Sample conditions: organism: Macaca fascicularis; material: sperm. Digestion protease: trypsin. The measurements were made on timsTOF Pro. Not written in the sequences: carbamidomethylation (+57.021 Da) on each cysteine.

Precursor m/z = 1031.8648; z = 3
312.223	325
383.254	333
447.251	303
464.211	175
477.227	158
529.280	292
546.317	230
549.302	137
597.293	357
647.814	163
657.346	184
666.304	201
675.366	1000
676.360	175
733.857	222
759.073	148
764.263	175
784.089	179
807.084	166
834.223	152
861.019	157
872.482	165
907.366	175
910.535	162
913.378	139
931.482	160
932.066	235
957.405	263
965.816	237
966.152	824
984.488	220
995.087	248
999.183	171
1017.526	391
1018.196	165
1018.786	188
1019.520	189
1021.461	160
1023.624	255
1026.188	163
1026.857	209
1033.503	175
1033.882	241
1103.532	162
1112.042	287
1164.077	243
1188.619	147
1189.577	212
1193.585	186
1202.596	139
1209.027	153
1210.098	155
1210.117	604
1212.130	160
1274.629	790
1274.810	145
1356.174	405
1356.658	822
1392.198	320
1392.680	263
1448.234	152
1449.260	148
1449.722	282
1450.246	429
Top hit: VVLAYEPVWAIGTGK(+43.01)TATPQQAQEVHEK
Posterior probability: 30%
Next best: none of these (prob. 70%)
Assigned peaks:
- 1193.585: y(10)+
- 597.293: y(10)++
- 647.814: y(11)++
- 733.857: y(13)++
- 1112.042: y(20)++
- 1210.117: y(22)++
- 1274.629: y(23)++
- 1356.174: y(24)++
- 1448.234: y(26)++
- 965.816: y(26)+++
- 312.223: b(3)+
- 383.254: b(4)+
- 546.317: b(5)+
- 675.366: b(6)+
- 1449.722: y(13)-NH3+
- 1103.532: y(20)-NH3++
- 657.346: b(6)-H2O+
- 1026.188: prec-NH3+++
- 477.227: internal-LAYE